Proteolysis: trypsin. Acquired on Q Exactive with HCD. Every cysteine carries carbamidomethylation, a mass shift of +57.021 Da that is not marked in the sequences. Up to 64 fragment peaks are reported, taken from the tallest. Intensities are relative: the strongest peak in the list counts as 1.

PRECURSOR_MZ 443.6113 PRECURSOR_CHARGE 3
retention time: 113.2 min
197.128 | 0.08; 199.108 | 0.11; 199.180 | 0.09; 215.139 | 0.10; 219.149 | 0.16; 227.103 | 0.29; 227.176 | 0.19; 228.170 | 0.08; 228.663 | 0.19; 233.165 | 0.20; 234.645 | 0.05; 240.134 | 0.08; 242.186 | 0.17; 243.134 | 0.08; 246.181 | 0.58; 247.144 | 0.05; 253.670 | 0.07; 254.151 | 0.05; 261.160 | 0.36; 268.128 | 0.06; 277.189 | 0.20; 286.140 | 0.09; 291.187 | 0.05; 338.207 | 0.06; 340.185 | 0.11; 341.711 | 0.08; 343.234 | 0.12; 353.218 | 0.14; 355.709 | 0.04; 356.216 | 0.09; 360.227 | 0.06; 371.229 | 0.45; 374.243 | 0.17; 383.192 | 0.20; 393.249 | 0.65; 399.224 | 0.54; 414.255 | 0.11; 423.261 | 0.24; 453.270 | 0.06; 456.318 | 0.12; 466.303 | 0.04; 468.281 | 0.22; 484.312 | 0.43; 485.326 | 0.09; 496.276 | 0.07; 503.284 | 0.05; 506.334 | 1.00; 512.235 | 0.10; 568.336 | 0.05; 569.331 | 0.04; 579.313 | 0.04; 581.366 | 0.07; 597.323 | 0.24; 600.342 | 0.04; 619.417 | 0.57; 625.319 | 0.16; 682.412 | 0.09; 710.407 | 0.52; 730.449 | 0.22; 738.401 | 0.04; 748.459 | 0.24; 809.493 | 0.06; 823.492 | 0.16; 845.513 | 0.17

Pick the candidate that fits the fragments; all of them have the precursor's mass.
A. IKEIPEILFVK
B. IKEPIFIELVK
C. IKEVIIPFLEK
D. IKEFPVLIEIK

A - IKEIPEILFVK.

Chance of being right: 0.99
Annotation:
246.181 y2
393.249 y3
197.128 y3²⁺
506.334 y4
253.670 y4²⁺
619.417 y5
748.459 y6
845.513 y7
423.261 y7²⁺
242.186 b2
371.229 b3
484.312 b4
581.366 b5
291.187 b5²⁺
710.407 b6
355.709 b6²⁺
823.492 b7
228.170 y2-H2O
730.449 y6-H2O
414.255 y7-H2O²⁺
353.218 b3-H2O
466.303 b4-H2O
343.234 a3
456.318 a4
682.412 a6
199.108 internal-PE-CO
199.180 internal-IL-CO
215.139 internal-EI-CO
219.149 internal-FV-CO
227.103 internal-PE
227.176 internal-IL
233.165 internal-LF-CO
243.134 internal-EI
247.144 internal-FV
261.160 internal-LF
338.207 internal-EIL-H2O
340.185 internal-EIP
356.216 internal-EIL
360.227 internal-LFV
374.243 internal-ILF
453.270 internal-IPEI
468.281 internal-KEIP
503.284 internal-EILF
600.342 internal-PEILF